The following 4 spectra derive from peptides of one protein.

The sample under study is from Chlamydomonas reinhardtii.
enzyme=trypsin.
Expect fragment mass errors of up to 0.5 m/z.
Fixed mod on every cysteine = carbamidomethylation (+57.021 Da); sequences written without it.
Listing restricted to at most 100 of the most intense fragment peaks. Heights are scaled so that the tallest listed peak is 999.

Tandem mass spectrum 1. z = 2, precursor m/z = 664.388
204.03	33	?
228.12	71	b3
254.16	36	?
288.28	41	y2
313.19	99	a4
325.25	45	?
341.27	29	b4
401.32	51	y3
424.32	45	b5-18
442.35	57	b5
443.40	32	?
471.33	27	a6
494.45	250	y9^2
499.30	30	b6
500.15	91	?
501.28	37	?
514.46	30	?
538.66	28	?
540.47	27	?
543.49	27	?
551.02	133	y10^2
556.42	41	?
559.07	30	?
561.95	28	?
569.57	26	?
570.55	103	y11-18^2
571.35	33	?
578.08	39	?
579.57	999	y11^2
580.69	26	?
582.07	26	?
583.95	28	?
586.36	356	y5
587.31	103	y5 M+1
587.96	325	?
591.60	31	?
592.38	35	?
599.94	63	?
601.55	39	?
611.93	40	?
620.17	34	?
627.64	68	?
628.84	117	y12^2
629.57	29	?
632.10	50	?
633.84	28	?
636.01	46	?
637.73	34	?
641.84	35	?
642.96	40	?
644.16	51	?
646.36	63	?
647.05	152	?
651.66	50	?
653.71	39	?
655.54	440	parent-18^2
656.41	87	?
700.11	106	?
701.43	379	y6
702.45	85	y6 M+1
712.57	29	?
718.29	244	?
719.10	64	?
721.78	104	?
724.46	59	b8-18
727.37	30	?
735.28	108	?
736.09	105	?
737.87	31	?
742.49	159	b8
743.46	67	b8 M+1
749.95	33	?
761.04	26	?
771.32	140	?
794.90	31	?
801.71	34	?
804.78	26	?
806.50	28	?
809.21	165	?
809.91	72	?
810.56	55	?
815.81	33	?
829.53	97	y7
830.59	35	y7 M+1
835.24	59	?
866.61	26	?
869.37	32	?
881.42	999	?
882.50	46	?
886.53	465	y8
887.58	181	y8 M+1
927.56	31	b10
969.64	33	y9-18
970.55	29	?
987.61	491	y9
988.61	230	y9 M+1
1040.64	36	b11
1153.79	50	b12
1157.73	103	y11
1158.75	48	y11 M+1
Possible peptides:
  AVGLTGKDGQLLR	firm, 99%

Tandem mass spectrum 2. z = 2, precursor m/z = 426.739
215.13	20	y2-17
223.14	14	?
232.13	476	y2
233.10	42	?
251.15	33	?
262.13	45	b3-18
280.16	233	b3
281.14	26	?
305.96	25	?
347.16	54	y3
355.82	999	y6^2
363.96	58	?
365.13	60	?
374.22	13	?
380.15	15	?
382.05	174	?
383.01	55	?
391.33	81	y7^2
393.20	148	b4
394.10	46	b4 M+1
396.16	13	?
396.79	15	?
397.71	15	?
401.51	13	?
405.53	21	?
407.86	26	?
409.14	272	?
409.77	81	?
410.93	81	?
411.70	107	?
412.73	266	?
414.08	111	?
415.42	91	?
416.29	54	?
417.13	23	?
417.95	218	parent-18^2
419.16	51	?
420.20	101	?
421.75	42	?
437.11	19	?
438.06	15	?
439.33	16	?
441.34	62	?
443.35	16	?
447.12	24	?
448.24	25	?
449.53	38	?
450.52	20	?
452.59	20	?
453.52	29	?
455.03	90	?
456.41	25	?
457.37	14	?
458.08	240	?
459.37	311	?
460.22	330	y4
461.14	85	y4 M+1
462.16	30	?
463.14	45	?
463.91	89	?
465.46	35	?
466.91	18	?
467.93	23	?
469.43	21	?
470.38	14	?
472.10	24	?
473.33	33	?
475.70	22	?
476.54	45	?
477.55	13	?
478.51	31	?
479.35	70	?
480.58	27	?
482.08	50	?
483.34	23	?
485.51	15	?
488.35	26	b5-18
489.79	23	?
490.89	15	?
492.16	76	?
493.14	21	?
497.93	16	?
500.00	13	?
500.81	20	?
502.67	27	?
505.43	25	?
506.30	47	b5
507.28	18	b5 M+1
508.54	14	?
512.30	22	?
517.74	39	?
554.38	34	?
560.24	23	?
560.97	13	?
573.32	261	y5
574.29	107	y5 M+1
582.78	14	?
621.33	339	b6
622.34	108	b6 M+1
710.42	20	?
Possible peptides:
  AAHIIDGR	firm, 99%

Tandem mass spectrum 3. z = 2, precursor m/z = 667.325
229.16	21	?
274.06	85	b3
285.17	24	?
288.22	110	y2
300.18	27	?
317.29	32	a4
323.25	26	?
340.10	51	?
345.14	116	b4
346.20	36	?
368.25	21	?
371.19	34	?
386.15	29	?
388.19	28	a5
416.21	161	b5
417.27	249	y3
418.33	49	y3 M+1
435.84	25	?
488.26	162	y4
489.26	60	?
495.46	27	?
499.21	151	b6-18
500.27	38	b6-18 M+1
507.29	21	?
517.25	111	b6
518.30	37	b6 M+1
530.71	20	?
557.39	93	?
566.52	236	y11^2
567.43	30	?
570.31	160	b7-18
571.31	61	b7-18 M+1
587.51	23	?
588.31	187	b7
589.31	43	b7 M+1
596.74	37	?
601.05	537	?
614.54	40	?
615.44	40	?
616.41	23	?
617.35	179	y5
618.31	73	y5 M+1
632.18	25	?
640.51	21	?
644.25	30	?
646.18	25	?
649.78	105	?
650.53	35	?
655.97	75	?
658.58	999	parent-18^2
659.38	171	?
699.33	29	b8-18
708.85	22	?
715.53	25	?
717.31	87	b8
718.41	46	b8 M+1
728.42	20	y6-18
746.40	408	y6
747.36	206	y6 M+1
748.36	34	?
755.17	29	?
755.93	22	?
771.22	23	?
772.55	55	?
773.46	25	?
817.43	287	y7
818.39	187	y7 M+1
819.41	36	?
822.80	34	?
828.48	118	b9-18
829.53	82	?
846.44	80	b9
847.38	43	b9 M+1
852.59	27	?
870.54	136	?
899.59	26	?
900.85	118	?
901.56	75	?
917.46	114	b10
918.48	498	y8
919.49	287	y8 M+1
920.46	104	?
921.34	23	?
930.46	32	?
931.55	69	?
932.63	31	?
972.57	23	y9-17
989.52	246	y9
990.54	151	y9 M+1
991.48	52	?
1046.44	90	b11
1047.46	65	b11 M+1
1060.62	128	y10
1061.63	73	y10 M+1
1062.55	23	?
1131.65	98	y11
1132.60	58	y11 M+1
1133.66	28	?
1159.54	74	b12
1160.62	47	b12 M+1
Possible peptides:
  AMAAATAEEAELR	firm, 99%

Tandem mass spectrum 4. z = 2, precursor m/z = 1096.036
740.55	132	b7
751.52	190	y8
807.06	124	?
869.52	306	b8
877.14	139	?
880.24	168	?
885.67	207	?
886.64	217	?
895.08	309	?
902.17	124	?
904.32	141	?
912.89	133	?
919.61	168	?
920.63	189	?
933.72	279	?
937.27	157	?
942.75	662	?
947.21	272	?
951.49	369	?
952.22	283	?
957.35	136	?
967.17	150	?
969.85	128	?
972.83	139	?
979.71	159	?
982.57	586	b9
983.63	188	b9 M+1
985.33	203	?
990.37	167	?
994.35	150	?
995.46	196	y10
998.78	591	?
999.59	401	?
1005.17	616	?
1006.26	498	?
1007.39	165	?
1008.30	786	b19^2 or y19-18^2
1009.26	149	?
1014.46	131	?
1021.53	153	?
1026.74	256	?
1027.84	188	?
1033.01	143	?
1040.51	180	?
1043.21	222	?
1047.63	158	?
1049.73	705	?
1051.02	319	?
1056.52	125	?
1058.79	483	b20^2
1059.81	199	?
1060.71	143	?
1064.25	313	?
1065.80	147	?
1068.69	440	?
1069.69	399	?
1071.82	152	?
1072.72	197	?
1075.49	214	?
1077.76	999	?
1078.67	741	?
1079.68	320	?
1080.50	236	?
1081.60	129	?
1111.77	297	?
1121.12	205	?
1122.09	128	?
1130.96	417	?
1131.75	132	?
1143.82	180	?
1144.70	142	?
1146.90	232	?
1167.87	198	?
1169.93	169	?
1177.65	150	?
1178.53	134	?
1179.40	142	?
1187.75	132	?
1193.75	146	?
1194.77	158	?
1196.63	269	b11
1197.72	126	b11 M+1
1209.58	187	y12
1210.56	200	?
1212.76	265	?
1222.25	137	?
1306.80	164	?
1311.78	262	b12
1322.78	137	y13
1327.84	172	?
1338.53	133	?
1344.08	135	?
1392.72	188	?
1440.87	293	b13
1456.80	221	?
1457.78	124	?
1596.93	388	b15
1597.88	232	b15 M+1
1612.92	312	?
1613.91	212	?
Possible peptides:
  ASHSILMELLTDEGVGTM(ox)ITG	good, 90%
  ASHSILM(ox)ELLTDEGVGTMITG	speculative, 5%
Same sequence; the site is what is uncertain.

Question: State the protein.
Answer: acetylglutamate kinase (CHLRE_01g015000v5, A8HPI1).

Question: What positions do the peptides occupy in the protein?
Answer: AMAAATAEEAELR (43-55), AVGLTGKDGQLLR (175-187), AAHIIDGR (312-319), ASHSILMELLTDEGVGTMITG (320-340).

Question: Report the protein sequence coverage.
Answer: The peptides cover 55 of the 340 residues, i.e. 16%.